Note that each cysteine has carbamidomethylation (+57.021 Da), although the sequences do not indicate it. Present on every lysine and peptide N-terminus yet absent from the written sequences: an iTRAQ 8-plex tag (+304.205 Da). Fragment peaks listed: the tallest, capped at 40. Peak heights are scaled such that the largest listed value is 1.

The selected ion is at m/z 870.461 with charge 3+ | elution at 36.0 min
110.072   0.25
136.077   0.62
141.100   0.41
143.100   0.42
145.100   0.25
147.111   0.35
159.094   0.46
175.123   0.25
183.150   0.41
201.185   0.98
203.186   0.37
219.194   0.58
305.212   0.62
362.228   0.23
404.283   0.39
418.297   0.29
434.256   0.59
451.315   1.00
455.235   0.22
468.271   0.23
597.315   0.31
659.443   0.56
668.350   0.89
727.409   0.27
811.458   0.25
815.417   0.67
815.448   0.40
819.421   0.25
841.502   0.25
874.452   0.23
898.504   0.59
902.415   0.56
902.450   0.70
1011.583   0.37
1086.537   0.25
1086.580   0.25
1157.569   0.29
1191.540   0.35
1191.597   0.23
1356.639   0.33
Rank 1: EYAFSPSAQAIELGGGEFK (0.99)
Formula: C105[13C]14H181N27[15N]2O36
Precursor neutral mass: 2608.361 Da
Stretches of unproven order: P6-S7, Q9-E12, L13-F18
Marked peaks:
- immonium Y, 136.077
- tag ion, 305.212
- b1, 434.256
- y1, 451.315
- b2, 597.315
- b3, 668.350
- b4, 815.417
- a5, 874.452
- b5, 902.450
- y7, 1011.583
- b7, 1086.537
- b8, 1157.569

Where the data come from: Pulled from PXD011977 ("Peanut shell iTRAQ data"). Source organism: Arachis hypogaea. Conditions of this sample: run type: fraction series; material: shell; extract: high-pH reversed-phase peptide fraction; itraq channels: mixed treatment conditions. Protease: trypsin. The data come from TripleTOF 5600.